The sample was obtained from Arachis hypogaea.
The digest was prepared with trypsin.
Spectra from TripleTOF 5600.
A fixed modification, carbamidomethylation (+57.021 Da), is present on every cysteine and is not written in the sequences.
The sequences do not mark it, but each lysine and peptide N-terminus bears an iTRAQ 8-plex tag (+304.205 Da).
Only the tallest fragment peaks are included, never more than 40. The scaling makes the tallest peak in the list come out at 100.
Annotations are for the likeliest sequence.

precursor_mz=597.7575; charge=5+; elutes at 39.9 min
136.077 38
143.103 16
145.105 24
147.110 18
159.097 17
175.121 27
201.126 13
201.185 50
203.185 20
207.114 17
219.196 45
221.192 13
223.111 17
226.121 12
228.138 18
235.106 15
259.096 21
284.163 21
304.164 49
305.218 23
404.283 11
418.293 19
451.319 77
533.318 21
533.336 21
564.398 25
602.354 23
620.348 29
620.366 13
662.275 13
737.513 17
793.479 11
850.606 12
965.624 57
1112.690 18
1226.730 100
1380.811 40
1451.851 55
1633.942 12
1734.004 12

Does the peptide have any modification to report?
No, nothing to report.

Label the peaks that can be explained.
{"y1": 451.319, "y2": 564.398, "y4": 793.479, "b1": 737.513, "b2": 850.606, "b3": 965.624, "b4": 1112.690, "b5": 1226.730, "b7": 1380.811, "b8": 1451.851, "b10-H2O": 1633.942, "int(PGA)": 226.121}

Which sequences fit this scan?
KLDFNPGAISTIVQVNDLK (prob. 99%)

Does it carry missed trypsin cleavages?
The number of missed sites is 1: after K1.